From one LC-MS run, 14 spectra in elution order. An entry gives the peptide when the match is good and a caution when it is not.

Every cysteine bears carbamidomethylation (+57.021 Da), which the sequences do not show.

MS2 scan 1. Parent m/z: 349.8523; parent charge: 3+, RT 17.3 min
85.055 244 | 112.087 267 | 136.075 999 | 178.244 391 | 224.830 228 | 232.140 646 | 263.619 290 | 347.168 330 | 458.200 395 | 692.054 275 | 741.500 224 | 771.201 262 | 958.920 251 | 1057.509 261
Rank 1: YRRPQDGR
Probability correct: 90%
Calculated mass: 1046.5370 Da | Matched intensity: 52% | Measured neutral mass: 1046.535 Da | Order not fixed by the main ion series: Y1-Q5, G7-R8
Identified fragments:
mz,ion
232.140,y2
347.168,y3
458.200,y4-NH3
112.087,imm. R-NH3
136.075,imm. Y

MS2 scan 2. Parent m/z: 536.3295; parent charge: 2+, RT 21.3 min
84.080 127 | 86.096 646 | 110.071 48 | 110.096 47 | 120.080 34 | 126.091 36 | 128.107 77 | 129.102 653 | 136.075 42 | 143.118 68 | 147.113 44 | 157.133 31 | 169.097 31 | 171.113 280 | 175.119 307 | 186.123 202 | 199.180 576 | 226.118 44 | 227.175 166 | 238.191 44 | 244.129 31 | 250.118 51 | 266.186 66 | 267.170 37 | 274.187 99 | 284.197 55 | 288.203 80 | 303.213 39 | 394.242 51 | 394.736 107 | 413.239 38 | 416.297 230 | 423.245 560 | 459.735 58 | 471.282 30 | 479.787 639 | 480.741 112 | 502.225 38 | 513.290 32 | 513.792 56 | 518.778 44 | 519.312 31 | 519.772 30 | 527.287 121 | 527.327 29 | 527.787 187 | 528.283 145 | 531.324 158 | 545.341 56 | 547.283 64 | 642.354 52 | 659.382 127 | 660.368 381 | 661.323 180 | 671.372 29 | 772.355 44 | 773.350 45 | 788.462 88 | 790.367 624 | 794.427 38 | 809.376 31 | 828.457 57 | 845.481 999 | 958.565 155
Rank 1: ILGKEDKIR
Probability correct: 99%
Calculated mass: 1070.6448 Da | Matched intensity: 63% | Measured neutral mass: 1070.644 Da | Order not fixed by the main ion series: none
Identified fragments:
mz,ion
175.119,y1
288.203,y2
416.297,y3
531.324,y4
660.368,y5
788.462,y6
394.736,y6^2+
845.481,y7
423.245,y7^2+
958.565,y8
479.787,y8^2+
227.175,b2
284.197,b3
642.354,y5-H2O
828.457,y7-NH3
266.186,b3-H2O
199.180,a2
527.327,prec-H2O^2+
143.118,int(LG-CO)
171.113,int(LG)
186.123,int(GK)
244.129,int(DK)
84.080,imm. K-NH3
86.096,imm. L/I

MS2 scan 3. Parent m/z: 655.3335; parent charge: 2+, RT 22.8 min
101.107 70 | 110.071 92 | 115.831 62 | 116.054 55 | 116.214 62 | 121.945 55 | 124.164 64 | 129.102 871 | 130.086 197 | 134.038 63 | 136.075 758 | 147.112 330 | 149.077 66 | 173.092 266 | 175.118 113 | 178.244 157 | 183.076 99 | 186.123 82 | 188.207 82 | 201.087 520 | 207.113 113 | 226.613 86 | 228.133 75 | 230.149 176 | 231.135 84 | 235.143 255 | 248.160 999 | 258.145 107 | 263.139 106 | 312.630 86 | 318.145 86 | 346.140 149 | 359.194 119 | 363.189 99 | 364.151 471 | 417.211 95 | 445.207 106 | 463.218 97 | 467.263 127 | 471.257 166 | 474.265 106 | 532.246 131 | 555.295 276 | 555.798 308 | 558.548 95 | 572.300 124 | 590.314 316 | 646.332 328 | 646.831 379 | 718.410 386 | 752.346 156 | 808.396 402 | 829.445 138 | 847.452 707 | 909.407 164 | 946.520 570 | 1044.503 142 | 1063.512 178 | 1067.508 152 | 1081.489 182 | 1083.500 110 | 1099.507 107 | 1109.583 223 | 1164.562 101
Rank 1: EAYVEKNLDTK
Probability correct: 99%
Calculated mass: 1308.6561 Da | Matched intensity: 74% | Measured neutral mass: 1308.652 Da | Order not fixed by the main ion series: E1-A2, N7-L8
Identified fragments:
mz,ion
147.112,y1
248.160,y2
363.189,y3
590.314,y5
718.410,y6
847.452,y7
946.520,y8
1109.583,y9
555.295,y9^2+
201.087,b2
364.151,b3
463.218,b4
129.102,y1-H2O
130.086,y1-NH3
230.149,y2-H2O
231.135,y2-NH3
572.300,y5-H2O
829.445,y7-H2O
183.076,b2-H2O
346.140,b3-H2O
445.207,b4-H2O
1044.503,b9-H2O
173.092,a2
646.332,prec-H2O^2+
228.133,int(NL)
235.143,int(YV-CO)
258.145,int(EK)
263.139,int(YV)
471.257,int(VEKN)
101.107,imm. K
136.075,imm. Y
555.798,y9^2+ iso1
646.831,prec-H2O^2+ iso1

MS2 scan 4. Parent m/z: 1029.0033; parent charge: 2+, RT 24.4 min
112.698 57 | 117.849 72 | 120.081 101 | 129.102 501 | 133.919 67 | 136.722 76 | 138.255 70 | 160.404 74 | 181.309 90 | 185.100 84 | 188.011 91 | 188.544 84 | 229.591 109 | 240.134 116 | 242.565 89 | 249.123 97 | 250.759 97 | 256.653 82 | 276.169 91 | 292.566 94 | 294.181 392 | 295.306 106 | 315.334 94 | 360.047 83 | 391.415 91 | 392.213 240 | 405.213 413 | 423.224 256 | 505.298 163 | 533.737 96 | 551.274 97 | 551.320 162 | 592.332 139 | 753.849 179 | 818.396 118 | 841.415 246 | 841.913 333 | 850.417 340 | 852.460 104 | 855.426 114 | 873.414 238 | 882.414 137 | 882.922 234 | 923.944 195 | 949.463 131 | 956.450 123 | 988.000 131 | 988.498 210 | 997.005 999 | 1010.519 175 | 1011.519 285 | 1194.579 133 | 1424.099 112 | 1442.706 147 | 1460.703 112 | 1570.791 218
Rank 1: KEEERPNM(ox)VETFKEFK
Probability correct: 60%
Measured neutral mass: 2055.992 Da
Identified fragments:
mz,ion
294.181,y2
423.224,y3
551.320,y4
753.849,b12^2+
882.414,b14^2+
129.102,y1-H2O
276.169,y2-H2O
405.213,y3-H2O
1010.519,y8-NH3
956.450,y15-NH3^2+
240.134,b2-H2O
1194.579,b10-CH4SO
1570.791,b13-CH4SO
873.414,b14-H2O^2+
997.005,prec-CH4SO^2+
120.081,imm. F
882.922,b14^2+ iso1

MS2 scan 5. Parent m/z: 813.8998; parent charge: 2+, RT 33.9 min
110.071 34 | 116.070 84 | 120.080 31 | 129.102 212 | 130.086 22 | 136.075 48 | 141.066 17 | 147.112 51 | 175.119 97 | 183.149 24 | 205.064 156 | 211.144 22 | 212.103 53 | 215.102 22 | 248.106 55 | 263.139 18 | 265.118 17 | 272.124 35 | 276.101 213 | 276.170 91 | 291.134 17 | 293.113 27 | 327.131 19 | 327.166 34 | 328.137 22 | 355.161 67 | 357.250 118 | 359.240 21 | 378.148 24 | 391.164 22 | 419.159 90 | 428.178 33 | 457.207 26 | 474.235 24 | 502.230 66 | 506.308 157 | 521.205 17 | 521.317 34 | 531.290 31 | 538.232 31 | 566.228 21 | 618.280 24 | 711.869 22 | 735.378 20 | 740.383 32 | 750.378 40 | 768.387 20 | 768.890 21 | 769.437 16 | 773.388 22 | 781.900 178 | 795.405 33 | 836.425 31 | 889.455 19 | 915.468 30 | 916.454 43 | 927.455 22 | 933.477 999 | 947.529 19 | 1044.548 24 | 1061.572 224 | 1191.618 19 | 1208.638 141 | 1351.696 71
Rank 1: M(ox)GAEFKPTNEFALR
Probability correct: 90%
Calculated mass: 1625.7872 Da | Matched intensity: 26% | Measured neutral mass: 1625.785 Da | Order not fixed by the main ion series: E4-E10, A12-L13
Identified fragments:
mz,ion
175.119,y1
359.240,y3
506.308,y4
1351.696,y11
711.869,y12^2+
740.383,y13^2+
205.064,b2
276.101,b3
141.066,b2-CH4SO
212.103,b3-CH4SO
248.106,a3
781.900,prec-CH4SO^2+
120.080,imm. F

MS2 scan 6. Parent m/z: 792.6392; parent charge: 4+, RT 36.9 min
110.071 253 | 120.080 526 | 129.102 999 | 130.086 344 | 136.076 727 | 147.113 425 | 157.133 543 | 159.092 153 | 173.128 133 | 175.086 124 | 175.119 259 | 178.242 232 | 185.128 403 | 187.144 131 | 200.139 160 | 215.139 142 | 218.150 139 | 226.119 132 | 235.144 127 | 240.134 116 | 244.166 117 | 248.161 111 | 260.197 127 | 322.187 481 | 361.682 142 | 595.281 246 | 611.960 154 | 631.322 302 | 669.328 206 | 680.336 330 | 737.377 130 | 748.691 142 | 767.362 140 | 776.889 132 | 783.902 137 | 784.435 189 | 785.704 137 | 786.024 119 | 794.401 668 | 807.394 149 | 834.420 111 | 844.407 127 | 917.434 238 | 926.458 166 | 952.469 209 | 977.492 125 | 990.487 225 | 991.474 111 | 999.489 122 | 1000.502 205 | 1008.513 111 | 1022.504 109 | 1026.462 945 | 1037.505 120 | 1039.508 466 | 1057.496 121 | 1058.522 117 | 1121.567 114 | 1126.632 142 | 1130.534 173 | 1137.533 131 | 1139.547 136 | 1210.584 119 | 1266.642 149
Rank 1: FNNHRPYLM(ox)LGINPM(ox)ANLSGKNDDYLK
Probability correct: 90%
Calculated mass: 3166.5328 Da | Matched intensity: 36% | Measured neutral mass: 3166.528 Da | Order not fixed by the main ion series: F1-R5, P6-M9, L10-G11, I12-A16, N17-L18, G20-K21, N22-Y25
Identified fragments:
mz,ion
147.113,y1
260.197,y2
767.362,y6
952.469,y8
1039.508,y9
1266.642,y11
669.328,b5
595.281,b9^2+
680.336,b11^2+
129.102,y1-H2O
130.086,y1-NH3
999.489,b17-H2O^2+
110.071,imm. H
120.080,imm. F
136.076,imm. Y

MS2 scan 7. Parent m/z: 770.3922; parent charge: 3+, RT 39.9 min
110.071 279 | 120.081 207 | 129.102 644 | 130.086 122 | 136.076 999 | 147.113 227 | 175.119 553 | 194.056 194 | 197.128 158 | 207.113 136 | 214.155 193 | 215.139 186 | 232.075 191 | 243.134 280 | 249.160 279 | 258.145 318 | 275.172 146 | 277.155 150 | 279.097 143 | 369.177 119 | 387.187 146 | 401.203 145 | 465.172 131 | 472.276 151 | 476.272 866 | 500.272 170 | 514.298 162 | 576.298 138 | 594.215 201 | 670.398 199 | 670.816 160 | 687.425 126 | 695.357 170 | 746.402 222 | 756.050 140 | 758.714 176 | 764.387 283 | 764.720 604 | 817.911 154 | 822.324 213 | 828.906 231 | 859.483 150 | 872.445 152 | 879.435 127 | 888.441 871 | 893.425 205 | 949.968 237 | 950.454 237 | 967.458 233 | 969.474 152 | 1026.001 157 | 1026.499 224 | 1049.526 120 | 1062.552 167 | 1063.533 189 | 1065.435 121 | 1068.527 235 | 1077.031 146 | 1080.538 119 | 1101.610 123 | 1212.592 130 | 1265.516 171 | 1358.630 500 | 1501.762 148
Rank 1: QLNYRYEIYDYTTAALRR
Probability correct: 90%
Calculated mass: 2308.1600 Da | Matched intensity: 37% | Measured neutral mass: 2308.155 Da | Order not fixed by the main ion series: Q1-R5, Y6-E7, Y9-D10, Y11-T12, T13-R17
Identified fragments:
mz,ion
175.119,y1
687.425,y6
476.272,y8^2+
817.911,y13^2+
967.458,b7
1080.538,b8
1358.630,b10
670.398,y6-NH3
1049.526,y9-NH3
1212.592,y10-NH3
1026.001,y16-NH3^2+
670.816,b10-H2O^2+
214.155,a2
764.387,prec-H2O^3+
764.720,prec-NH3^3+
136.076,imm. Y
1026.499,y16-NH3^2+ iso1

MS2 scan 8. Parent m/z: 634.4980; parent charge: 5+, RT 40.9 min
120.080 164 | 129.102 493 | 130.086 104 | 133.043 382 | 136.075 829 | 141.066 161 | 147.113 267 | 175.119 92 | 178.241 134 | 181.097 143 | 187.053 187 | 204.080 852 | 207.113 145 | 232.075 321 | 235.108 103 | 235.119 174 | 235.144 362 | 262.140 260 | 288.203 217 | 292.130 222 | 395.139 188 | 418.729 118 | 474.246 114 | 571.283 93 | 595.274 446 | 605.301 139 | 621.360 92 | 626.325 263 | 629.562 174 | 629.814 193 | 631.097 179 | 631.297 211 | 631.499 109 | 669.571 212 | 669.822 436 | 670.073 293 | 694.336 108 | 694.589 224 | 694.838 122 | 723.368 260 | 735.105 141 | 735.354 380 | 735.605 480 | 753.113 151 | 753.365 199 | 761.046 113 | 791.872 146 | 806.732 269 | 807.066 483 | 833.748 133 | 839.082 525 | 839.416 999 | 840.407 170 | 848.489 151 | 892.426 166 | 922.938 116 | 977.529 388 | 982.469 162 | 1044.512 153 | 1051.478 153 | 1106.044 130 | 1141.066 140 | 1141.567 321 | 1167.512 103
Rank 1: CAYVCPHACIRPFVLDDEEIKGFEDK
Probability correct: 90%
Calculated mass: 3167.4515 Da | Matched intensity: 54% | Measured neutral mass: 3167.454 Da | Order not fixed by the main ion series: C1-A2, A8-L15, D16-E19, G22-E24
Identified fragments:
mz,ion
147.113,y1
262.140,y2
595.274,y5
723.368,y6
418.729,y7^2+
1141.066,y19^2+
761.046,y19^3+
806.732,y20^3+
839.082,y21^3+
892.426,y22^3+
232.075,b2
395.139,b3
922.938,b15^2+
129.102,y1-H2O
130.086,y1-NH3
474.246,y8-H2O^2+
133.043,a1
204.080,a2
631.097,prec-NH3^5+
120.080,imm. F
136.075,imm. Y
631.297,prec-NH3^5+ iso1
631.499,prec-NH3^5+ iso2
807.066,y20^3+ iso1
839.416,y21^3+ iso1
1141.567,y19^2+ iso1

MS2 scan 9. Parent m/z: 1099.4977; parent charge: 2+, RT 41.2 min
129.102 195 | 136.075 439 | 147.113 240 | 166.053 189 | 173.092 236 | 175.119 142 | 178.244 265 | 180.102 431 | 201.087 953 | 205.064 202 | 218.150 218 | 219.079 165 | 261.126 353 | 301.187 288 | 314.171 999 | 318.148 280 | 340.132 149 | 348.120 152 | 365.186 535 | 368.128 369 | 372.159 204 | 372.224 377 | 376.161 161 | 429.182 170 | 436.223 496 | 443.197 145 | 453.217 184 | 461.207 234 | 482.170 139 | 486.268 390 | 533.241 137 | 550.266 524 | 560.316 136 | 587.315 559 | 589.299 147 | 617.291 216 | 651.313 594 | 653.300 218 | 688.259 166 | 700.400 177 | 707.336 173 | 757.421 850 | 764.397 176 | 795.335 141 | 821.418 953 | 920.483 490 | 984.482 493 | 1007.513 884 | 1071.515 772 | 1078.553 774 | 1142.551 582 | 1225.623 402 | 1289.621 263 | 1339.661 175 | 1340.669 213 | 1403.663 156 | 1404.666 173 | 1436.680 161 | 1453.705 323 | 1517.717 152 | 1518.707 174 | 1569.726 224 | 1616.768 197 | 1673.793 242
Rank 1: AELM(ox)GYNNFASYGLTNAM(ox)AK
Probability correct: 99%
Calculated mass: 2196.9820 Da | Matched intensity: 85% | Measured neutral mass: 2196.981 Da | Order not fixed by the main ion series: A1-E2, G5-Y6
Identified fragments:
mz,ion
147.113,y1
218.150,y2
365.186,y3
436.223,y4
550.266,y5
651.313,y6
764.397,y7
821.418,y8
984.482,y9
1071.515,y10
1142.551,y11
1289.621,y12
1403.663,y13
1517.717,y14
201.087,b2
314.171,b3
461.207,b4
795.335,b7
129.102,y1-H2O
301.187,y3-CH4SO
372.224,y4-CH4SO
486.268,y5-CH4SO
533.241,y5-NH3
587.315,y6-CH4SO
700.400,y7-CH4SO
757.421,y8-CH4SO
920.483,y9-CH4SO
1007.513,y10-CH4SO
1078.553,y11-CH4SO
1225.623,y12-CH4SO
1339.661,y13-CH4SO
1453.705,y14-CH4SO
1616.768,y15-CH4SO
1673.793,y16-CH4SO
443.197,b4-H2O
617.291,b6-CH4SO
173.092,a2
205.064,int(M(ox)G)
219.079,int(AM(ox))
261.126,int(LM(ox))
318.148,int(LM(ox)G)
368.128,int(M(ox)GY)
376.161,int(NNF)
482.170,int(M(ox)GYN)
136.075,imm. Y
1340.669,y13-CH4SO iso1
1404.666,y13 iso1
1518.707,y14 iso1

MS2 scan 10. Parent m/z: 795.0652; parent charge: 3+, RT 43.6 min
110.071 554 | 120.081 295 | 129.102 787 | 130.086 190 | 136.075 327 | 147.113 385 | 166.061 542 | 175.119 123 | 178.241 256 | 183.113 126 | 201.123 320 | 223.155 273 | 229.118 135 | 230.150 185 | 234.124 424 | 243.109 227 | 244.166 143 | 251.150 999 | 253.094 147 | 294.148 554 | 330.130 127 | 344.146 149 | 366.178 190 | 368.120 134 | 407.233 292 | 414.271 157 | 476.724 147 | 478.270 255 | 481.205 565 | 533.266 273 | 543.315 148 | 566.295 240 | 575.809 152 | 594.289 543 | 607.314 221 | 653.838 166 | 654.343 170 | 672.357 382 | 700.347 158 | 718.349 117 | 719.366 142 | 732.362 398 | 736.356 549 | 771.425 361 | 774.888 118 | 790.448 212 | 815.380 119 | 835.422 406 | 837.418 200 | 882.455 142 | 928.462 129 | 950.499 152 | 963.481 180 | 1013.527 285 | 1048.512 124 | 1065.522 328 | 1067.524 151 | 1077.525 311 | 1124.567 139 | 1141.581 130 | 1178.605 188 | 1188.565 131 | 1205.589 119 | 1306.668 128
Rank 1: IHDDIKVEDIQNQVEEALM(ox)K
Probability correct: 99%
Calculated mass: 2382.1737 Da | Matched intensity: 73% | Measured neutral mass: 2382.174 Da | Order not fixed by the main ion series: I1-H2, K6-E8
Identified fragments:
mz,ion
147.113,y1
294.148,y2
407.233,y3
478.270,y4
607.314,y5
736.356,y6
835.422,y7
963.481,y8
1077.525,y9
1205.589,y10
251.150,b2
366.178,b3
481.205,b4
594.289,b5
950.499,b8
1065.522,b9
533.266,b9^2+
1178.605,b10
1306.668,b11
653.838,b11^2+
774.888,b13^2+
129.102,y1-H2O
130.086,y1-NH3
230.150,y2-CH4SO
414.271,y4-CH4SO
543.315,y5-CH4SO
672.357,y6-CH4SO
718.349,y6-H2O
771.425,y7-CH4SO
1013.527,y9-CH4SO
1141.581,y10-CH4SO
1188.565,y10-NH3
223.155,a2
566.295,a5
201.123,int(DI-CO)
229.118,int(DI)
243.109,int(QN)
253.094,int(HD)
330.130,int(EEA)
344.146,int(DDI)
368.120,int(HDD)
110.071,imm. H
654.343,b11^2+ iso1

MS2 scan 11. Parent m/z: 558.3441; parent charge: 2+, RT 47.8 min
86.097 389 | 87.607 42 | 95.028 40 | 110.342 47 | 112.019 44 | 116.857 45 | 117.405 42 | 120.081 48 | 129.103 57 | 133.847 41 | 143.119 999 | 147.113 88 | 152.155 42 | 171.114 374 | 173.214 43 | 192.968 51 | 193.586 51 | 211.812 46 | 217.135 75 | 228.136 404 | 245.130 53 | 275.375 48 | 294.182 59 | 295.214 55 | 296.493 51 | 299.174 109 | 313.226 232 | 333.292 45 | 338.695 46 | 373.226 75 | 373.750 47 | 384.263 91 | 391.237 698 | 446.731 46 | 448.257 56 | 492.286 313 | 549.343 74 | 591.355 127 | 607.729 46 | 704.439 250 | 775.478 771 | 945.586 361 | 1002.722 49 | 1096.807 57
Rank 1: GLGIALVTPFK
Probability correct: 99%
Calculated mass: 1114.6750 Da | Matched intensity: 78% | Measured neutral mass: 1114.674 Da | Order not fixed by the main ion series: G1-L2
Identified fragments:
mz,ion
147.113,y1
294.182,y2
391.237,y3
492.286,y4
591.355,y5
704.439,y6
775.478,y7
945.586,y9
171.114,b2
228.136,b3
129.103,y1-H2O
373.226,y3-H2O
143.119,a2
549.343,prec-H2O^2+
217.135,int(PF-CO)
245.130,int(PF)
86.097,imm. L/I
120.081,imm. F

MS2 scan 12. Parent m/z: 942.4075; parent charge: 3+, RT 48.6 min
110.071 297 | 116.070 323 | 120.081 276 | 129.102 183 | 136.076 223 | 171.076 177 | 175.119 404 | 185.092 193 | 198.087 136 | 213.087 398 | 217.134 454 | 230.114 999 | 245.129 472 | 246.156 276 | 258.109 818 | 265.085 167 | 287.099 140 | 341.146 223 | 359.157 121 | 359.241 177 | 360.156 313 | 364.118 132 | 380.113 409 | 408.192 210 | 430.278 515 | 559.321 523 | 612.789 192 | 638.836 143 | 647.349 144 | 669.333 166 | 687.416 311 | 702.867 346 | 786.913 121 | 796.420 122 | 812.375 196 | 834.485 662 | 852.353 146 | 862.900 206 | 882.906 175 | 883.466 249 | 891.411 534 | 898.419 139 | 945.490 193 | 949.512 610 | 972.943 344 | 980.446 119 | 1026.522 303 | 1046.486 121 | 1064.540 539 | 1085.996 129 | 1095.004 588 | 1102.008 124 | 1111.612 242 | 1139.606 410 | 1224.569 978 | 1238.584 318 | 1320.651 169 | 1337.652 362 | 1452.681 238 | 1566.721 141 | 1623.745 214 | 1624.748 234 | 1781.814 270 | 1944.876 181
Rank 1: NETM(ox)DPFYGTSNDICDDFKEALAR
Probability correct: 99%
Calculated mass: 2824.1956 Da | Matched intensity: 38% | Measured neutral mass: 2824.201 Da | Order not fixed by the main ion series: N1-S11
Identified fragments:
mz,ion
175.119,y1
246.156,y2
359.241,y3
430.278,y4
559.321,y5
687.416,y6
834.485,y7
949.512,y8
1064.540,y9
1224.569,y10
612.789,y10^2+
1337.652,y11
669.333,y11^2+
1452.681,y12
1566.721,y13
360.156,int(DPF)
364.118,int(TM(ox)D)
408.192,int(PFY)
120.081,imm. F
136.076,imm. Y

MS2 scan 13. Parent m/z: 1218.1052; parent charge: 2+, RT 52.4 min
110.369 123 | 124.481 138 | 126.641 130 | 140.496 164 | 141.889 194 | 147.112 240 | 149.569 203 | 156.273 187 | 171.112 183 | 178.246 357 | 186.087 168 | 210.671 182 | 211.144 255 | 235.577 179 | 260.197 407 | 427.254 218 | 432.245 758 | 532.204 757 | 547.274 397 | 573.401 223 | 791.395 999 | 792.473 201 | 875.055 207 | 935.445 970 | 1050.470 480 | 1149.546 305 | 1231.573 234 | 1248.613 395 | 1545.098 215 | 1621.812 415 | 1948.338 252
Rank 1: GIGSINAGGSPLYVVDGSPFDGDIK
Probability correct: 90%
Calculated mass: 2434.2016 Da | Matched intensity: 69% | Measured neutral mass: 2434.196 Da | Order not fixed by the main ion series: G1-I2, G3-S10, P11-Y13, G17-S18, P19-F20, G22-D23
Identified fragments:
mz,ion
147.112,y1
260.197,y2
432.245,y4
547.274,y5
791.395,y7
935.445,y9
1050.470,y10
1149.546,y11
1248.613,y12
1621.812,y15
171.112,b2
1231.573,y12-NH3
186.087,int(NA)
211.144,int(PL)
532.204,int(PFDGD)

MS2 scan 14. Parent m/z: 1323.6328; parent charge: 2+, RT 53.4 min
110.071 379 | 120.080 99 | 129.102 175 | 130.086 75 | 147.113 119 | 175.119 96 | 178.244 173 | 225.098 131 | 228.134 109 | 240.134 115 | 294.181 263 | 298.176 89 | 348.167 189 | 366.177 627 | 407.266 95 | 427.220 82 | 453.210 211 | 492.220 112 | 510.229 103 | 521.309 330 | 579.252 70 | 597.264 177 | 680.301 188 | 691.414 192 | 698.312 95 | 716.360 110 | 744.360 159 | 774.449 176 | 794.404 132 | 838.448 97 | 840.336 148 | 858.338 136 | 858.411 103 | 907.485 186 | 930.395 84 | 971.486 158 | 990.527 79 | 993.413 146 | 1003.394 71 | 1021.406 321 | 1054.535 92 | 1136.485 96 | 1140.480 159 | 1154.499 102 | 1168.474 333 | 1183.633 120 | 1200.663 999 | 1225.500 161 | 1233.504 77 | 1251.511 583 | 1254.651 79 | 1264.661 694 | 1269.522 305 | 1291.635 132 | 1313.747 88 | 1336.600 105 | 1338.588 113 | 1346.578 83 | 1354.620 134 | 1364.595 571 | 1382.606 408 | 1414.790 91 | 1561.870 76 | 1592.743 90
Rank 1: DLHSGSTCYFTIPLSEM(ox)GINIFK
Probability correct: 99%
Calculated mass: 2645.2506 Da | Matched intensity: 80% | Measured neutral mass: 2645.251 Da | Order not fixed by the main ion series: D1-H3, P13-L14, S15-E16, G18-I19
Identified fragments:
mz,ion
147.113,y1
294.181,y2
407.266,y3
521.309,y4
691.414,y6
838.448,y7
1054.535,y9
1264.661,y11
366.177,b3
453.210,b4
510.229,b5
597.264,b6
698.312,b7
858.338,b8
1021.406,b9
1168.474,b10
1269.522,b11
1382.606,b12
1592.743,b14
129.102,y1-H2O
130.086,y1-NH3
774.449,y7-CH4SO
990.527,y9-CH4SO
1200.663,y11-CH4SO
1313.747,y12-CH4SO
1414.790,y13-CH4SO
1561.870,y14-CH4SO
348.167,b3-H2O
492.220,b5-H2O
579.252,b6-H2O
680.301,b7-H2O
840.336,b8-H2O
1003.394,b9-H2O
1251.511,b11-H2O
1364.595,b12-H2O
993.413,a9
1140.480,a10
1291.635,prec-CH4SO^2+
225.098,int(HS)
228.134,int(IN)
298.176,int(PLS)
427.220,int(PLSE)
110.071,imm. H
120.080,imm. F

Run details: The material is from Prevotella intermedia ATCC 25611 = DSM 20706. The proteins were cleaved with trypsin. The experiment used Orbitrap Fusion Lumos as its mass spectrometer.